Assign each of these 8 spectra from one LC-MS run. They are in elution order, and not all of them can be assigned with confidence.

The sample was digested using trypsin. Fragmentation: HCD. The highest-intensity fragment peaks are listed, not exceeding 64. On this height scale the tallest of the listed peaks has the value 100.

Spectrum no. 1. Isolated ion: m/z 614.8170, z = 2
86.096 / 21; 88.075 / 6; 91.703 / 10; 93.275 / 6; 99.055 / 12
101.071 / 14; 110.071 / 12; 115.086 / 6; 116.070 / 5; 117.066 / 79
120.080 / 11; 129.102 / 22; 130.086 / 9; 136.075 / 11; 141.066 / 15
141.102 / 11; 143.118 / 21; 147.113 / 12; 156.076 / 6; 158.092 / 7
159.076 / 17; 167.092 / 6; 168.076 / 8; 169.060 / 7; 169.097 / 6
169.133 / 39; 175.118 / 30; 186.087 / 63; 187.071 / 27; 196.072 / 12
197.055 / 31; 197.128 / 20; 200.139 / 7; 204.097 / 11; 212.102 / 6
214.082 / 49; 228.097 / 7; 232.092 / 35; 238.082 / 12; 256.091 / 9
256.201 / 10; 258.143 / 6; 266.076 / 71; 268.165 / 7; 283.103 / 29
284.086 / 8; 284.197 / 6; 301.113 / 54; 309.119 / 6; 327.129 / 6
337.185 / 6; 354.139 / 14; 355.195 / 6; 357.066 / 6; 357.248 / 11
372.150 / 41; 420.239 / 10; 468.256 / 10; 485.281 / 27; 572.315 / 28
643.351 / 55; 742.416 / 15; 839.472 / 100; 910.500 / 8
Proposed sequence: [Carbamidomethyl]-SSSAPVASPNVR
Est. probability: 75%
Runners-up: other, 25%
Neutral mass: 1227.619 Da
Assigned peaks:
| m/z | ion |
|---|---|
| 839.47 | y8 |
| 117.07 | a1 |
| 643.35 | y6 |
| 301.11 | b3-H2O |
| 214.08 | b2-H2O |
| 372.15 | b4-H2O |
| 169.13 | int. PV-CO |
| 232.09 | b2 |
| 175.12 | y1 |
| 572.32 | y5 |
| 485.28 | y4 |
| 197.13 | int. PV |
| 159.08 | int. SA |
| 742.42 | y7 |
| 141.07 | int. SA-H2O |
| 204.10 | a2 |
| 141.10 | int. AP-CO |
| 420.24 | y8(2+) |
| 468.26 | y4-NH3 |
| 910.50 | y9 |
| 268.17 | int. APV |
| 158.09 | y1-NH3 |
| 258.14 | int. VAS |
| 212.10 | int. PN |
| 169.10 | int. AP |
| 355.20 | int. SAPV |

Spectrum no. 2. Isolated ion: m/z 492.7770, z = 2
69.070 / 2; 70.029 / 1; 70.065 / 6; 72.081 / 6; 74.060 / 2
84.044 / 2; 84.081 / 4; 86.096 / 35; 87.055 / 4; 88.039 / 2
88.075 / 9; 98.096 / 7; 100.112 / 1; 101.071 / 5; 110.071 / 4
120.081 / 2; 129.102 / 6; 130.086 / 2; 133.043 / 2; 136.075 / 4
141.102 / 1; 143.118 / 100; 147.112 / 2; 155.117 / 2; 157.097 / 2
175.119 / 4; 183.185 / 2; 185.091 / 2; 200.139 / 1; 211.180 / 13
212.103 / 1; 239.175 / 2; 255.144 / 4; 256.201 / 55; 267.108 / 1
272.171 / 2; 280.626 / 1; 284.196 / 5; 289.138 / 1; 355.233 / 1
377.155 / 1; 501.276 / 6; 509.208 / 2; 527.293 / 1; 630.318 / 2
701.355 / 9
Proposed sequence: [Carbamidomethyl]-LIAEGTAPR
Est. probability: 60%
Runners-up: other, 40%
Neutral mass: 983.539 Da
Assigned peaks:
| m/z | ion |
|---|---|
| 143.12 | a1 |
| 256.20 | a2 |
| 86.10 | imm L/I |
| 701.36 | y7 |
| 70.07 | imm P |
| 501.28 | y5 |
| 284.20 | b2 |
| 255.14 | y2-NH3 |
| 175.12 | y1 |
| 84.04 | imm E-H2O |
| 630.32 | y6 |
| 272.17 | y2 |
| 74.06 | imm T |
| 355.23 | b3 |

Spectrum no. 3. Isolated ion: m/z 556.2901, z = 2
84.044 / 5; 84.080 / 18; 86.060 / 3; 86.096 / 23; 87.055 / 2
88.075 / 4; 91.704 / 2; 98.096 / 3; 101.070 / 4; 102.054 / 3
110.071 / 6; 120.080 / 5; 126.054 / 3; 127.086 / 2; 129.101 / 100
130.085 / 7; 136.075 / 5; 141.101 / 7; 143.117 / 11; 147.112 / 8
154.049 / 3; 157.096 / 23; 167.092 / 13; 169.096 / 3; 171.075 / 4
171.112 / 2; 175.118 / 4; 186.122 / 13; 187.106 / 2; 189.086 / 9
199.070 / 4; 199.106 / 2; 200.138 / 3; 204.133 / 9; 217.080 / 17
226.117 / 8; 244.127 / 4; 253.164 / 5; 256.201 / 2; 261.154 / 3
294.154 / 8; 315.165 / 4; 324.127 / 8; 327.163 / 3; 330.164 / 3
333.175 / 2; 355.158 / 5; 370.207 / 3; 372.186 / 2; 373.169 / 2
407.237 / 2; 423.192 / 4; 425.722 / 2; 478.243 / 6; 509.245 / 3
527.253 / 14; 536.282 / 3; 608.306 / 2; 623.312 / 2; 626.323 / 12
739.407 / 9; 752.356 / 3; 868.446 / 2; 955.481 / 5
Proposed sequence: GVSEIVH[Carbamidomethyl]EGK
Est. probability: 75%
Runners-up: other, 25%
Neutral mass: 1110.566 Da
Assigned peaks:
| m/z | ion |
|---|---|
| 129.10 | a2 |
| 157.10 | b2 |
| 86.10 | imm L/I |
| 84.08 | imm K-NH3 |
| 217.08 | int. SE |
| 527.25 | y4 |
| 186.12 | y2-H2O |
| 626.32 | y5 |
| 189.09 | int. SE-CO |
| 204.13 | y2 |
| 739.41 | y6 |
| 147.11 | y1 |
| 226.12 | b3-H2O |
| 294.15 | int. VH[Carbamidomethyl] |
| 324.13 | int. H[Carbamidomethyl]E |
| 130.09 | y1-NH3 |
| 110.07 | imm H |
| 478.24 | y8(2+) |
| 84.04 | imm E-H2O |
| 355.16 | b4-H2O |
| 955.48 | y8 |
| 199.07 | int. SE-H2O |
| 315.17 | y3-H2O |
| 244.13 | b3 |
| 370.21 | y6(2+) |
| 330.16 | int. SEI |
| 509.25 | y4-H2O |
| 536.28 | int. EIVH[Carbamidomethyl] |
| 102.05 | imm E |
| 333.18 | y3 |
| 407.24 | int. IVH[Carbamidomethyl] |
| 187.11 | y2-NH3 |
| 373.17 | b4 |
| 425.72 | y7-H2O(2+) |
| 608.31 | y5-H2O |
| 868.45 | y7 |

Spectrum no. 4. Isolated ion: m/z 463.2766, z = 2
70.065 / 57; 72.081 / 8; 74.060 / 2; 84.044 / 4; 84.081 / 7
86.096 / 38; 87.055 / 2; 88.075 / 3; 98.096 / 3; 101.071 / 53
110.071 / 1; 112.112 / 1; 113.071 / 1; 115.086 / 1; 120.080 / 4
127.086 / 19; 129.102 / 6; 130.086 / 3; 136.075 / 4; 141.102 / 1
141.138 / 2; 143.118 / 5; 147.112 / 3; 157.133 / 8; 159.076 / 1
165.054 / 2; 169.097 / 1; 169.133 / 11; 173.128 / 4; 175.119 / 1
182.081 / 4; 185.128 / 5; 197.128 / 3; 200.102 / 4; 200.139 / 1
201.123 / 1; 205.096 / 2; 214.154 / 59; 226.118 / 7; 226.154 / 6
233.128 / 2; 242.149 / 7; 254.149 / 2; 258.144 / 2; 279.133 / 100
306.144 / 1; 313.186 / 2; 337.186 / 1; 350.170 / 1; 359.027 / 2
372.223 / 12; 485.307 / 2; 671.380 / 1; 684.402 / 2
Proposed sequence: AGLAQIPQK
Est. probability: 55%
Runners-up: other, 45%
Neutral mass: 924.539 Da
Assigned peaks:
| m/z | ion |
|---|---|
| 214.15 | a3 |
| 70.07 | imm P |
| 101.07 | a2 |
| 86.10 | imm L/I |
| 372.22 | y3 |
| 157.13 | int. LA-CO |
| 226.12 | int. PQ |
| 242.15 | b3 |
| 84.08 | imm K-NH3 |
| 129.10 | y1-H2O |
| 185.13 | int. LA |
| 84.04 | imm Q-NH3 |
| 200.10 | int. AQ |
| 130.09 | y1-NH3 |
| 147.11 | y1 |
| 313.19 | b4 |
| 258.14 | y2-NH3 |
| 684.40 | y6 |
| 485.31 | y4 |

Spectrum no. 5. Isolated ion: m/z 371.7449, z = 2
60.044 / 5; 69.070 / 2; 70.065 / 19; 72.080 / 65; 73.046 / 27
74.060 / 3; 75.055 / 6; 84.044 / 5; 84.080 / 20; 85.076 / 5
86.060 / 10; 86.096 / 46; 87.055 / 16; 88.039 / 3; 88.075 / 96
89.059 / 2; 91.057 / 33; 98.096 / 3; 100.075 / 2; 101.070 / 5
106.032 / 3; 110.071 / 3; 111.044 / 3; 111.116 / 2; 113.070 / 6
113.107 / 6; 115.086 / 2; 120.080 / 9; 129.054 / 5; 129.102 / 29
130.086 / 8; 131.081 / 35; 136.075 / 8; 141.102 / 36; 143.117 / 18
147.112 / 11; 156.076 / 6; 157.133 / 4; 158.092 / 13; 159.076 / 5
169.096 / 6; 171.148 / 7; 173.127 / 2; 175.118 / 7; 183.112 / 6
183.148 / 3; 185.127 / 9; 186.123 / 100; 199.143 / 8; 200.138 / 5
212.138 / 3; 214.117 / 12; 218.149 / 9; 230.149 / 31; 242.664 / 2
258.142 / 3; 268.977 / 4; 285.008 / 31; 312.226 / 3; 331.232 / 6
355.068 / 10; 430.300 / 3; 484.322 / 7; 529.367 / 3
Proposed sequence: [Carbamidomethyl]-GVVVLAK
Est. probability: 70%
Runners-up: other, 30%
Neutral mass: 741.475 Da
Assigned peaks:
| m/z | ion |
|---|---|
| 186.12 | a2 |
| 72.08 | imm V |
| 86.10 | imm L/I |
| 129.10 | y1-H2O |
| 84.08 | imm K-NH3 |
| 87.06 | a1 |
| 214.12 | b2 |
| 147.11 | y1 |
| 218.15 | y2 |
| 130.09 | y1-NH3 |
| 331.23 | y3 |
| 200.14 | y2-H2O |
| 529.37 | y5 |
| 430.30 | y4 |
| 312.23 | int. VVL |

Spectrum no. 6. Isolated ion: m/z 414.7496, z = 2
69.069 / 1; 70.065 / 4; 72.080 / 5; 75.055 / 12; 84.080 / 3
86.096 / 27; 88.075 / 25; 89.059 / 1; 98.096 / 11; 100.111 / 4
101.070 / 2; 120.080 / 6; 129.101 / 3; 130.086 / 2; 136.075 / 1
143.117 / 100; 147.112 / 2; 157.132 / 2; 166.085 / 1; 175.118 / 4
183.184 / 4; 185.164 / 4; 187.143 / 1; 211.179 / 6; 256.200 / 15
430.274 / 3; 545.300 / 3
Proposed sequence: [Carbamidomethyl]-IIDAALR
Est. probability: 40%
Runners-up: other, 60%
Neutral mass: 827.485 Da
Assigned peaks:
| m/z | ion |
|---|---|
| 143.12 | a1 |
| 86.10 | imm L/I |
| 256.20 | a2 |
| 175.12 | y1 |
| 430.27 | y4 |
| 545.30 | y5 |

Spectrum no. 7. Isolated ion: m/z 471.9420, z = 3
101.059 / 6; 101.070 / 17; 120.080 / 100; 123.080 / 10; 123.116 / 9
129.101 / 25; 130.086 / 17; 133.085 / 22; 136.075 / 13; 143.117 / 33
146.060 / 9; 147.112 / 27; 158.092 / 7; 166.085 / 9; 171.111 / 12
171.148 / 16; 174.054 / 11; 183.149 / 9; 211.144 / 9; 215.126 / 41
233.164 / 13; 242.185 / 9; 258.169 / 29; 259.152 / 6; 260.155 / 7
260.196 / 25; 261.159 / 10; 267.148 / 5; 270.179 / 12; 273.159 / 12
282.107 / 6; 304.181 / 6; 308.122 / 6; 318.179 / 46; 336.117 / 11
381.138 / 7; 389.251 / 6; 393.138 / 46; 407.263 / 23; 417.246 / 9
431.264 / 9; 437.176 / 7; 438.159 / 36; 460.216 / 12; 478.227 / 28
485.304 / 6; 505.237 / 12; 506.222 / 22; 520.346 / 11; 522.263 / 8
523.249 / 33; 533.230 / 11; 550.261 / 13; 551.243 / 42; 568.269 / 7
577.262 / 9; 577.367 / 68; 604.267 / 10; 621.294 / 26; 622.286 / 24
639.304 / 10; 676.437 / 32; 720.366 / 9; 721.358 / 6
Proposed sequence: QPD[Carbamidomethyl]GIAVVGIFLK
Est. probability: 50%
Runners-up: [Carbamidomethyl]-QPDGIAVVGIFLK, 20%; other, 30%
Neutral mass: 1412.804 Da
Assigned peaks (top candidate):
| m/z | ion |
|---|---|
| 120.08 | imm F |
| 577.37 | y5 |
| 318.18 | int. GIF |
| 551.24 | b5-NH3 |
| 438.16 | b4-NH3 |
| 143.12 | int. GI-CO |
| 676.44 | y6 |
| 147.11 | y1 |
| 621.29 | b6-H2O |
| 129.10 | y1-H2O |
| 260.20 | y2 |
| 407.26 | y3 |
| 130.09 | y1-NH3 |
| 101.07 | a1 |
| 233.16 | int. IF-CO |
| 550.26 | b5-H2O |
| 270.18 | int. AVV |
| 171.11 | int. GI |
| 520.35 | y4 |
| 261.16 | int. IF |
| 639.30 | b6 |
| 417.25 | int. VGIF |
| 431.26 | int. GIFL |
| 720.37 | b7-H2O |
| 242.19 | y2-H2O |
| 437.18 | b4-H2O |
| 381.14 | b3-NH3 |
| 568.27 | b5 |
| 389.25 | y3-H2O |

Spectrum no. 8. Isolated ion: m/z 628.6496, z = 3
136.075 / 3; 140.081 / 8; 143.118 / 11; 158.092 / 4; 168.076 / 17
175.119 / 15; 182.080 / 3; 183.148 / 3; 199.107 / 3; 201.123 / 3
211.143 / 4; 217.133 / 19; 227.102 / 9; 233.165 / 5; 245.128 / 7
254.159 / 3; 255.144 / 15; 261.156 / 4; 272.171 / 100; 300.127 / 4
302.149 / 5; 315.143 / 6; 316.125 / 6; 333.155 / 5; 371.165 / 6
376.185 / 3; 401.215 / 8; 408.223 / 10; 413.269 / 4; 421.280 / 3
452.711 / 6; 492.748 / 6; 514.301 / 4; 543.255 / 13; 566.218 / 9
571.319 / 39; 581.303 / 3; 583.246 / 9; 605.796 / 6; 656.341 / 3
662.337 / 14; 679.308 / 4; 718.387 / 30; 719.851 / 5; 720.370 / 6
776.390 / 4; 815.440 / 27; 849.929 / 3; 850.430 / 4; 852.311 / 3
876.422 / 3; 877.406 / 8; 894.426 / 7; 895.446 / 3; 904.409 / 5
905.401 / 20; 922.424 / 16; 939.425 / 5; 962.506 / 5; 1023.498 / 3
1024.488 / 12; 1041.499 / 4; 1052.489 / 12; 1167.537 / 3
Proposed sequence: QGFIDLPEFPFGLEPR with a sodium ion in place of a proton (+21.982 Da); the site is not settled
Est. probability: 90%
Neutral mass: 1882.927 Da
Assigned peaks:
| m/z | ion |
|---|---|
| 272.17 | y2 |
| 571.32 | y5 |
| 718.39 | y6 |
| 815.44 | y7 |
| 905.40 | b8-NH3 |
| 217.13 | int. FP-CO |
| 168.08 | b2-H2O |
| 922.42 | b8 |
| 175.12 | y1 |
| 255.14 | y2-NH3 |
| 662.34 | y11(2+) |
| 543.26 | b5-H2O |
| 408.22 | y7(2+) |
| 227.10 | int. EP |
| 401.22 | y3 |
| 245.13 | int. FP |
| 894.43 | a8 |
| 605.80 | y10(2+) |
| 315.14 | b3-H2O |
| 316.13 | b3-NH3 |
| 302.15 | int. PFG |
| 904.41 | b8-H2O |
| 719.85 | y12(2+) |
| 333.16 | b3 |
| 962.51 | y8 |
| 850.43 | y14(2+) 13C |
| 514.30 | y4 |
| 776.39 | y13(2+) |
| 158.09 | a2 |
| 211.14 | int. LP |
| 254.16 | y2-H2O |
| 376.19 | int. FID |
| 849.93 | y14(2+) |
| 183.15 | int. LP-CO |
| 199.11 | int. EP-CO |
| 656.34 | b6-H2O |